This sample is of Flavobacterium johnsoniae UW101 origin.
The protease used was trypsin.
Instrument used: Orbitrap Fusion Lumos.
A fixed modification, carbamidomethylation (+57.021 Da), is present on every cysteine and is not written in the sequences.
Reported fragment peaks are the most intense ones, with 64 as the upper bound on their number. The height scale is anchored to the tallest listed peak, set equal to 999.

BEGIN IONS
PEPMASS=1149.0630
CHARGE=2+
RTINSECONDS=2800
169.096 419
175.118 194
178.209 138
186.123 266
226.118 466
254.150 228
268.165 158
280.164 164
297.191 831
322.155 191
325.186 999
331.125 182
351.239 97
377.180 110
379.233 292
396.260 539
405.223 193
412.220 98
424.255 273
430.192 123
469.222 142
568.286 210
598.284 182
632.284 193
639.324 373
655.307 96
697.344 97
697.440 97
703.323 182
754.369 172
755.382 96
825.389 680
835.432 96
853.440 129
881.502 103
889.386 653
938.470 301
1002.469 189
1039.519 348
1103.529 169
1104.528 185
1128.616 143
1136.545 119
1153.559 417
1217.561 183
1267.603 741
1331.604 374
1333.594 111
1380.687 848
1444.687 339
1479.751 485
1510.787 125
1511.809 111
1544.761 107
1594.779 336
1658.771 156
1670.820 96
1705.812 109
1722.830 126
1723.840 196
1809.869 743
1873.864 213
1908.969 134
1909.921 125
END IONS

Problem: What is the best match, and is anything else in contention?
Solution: VGPAVSQDVLNNTIGEAYFM(ox)R (confidence 99%)

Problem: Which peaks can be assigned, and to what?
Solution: 325.186 is b(4); 1380.687 is y(12)-CH4SO; 297.191 is a(4); 1809.869 is y(16)-CH4SO; 1267.603 is y(11)-CH4SO; 825.389 is y(7)-CH4SO; 889.386 is y(7); 396.260 is a(5); 1479.751 is y(13)-CH4SO; 226.118 is int(GPA); 1153.559 is y(10)-CH4SO; 1331.604 is y(11); 639.324 is y(5)-CH4SO; 1039.519 is y(9)-CH4SO; 1444.687 is y(12); 1594.779 is y(14)-CH4SO; 938.470 is y(8)-CH4SO; 424.255 is b(5); 254.150 is b(3); 1873.864 is y(16); 568.286 is y(4)-CH4SO; 175.118 is y(1); 632.284 is y(4); 405.223 is y(3)-CH4SO; 322.155 is y(2); 1002.469 is y(8); 1217.561 is y(10); 703.323 is y(5); 331.125 is int(SQD); 598.284 is int(PAVSQD); 754.369 is b(8); 268.165 is int(PAV); 1658.771 is y(14); 469.222 is y(3); 853.440 is b(9); 430.192 is int(VSQD); 835.432 is b(9)-H2O

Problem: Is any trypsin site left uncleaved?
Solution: Zero missed sites.

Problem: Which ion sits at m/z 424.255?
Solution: What appears at m/z 424.255 is b(5), namely the first 5 residues (VGPAV), charge 1+.

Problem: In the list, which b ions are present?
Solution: b3, b4, b5, b8 and b9.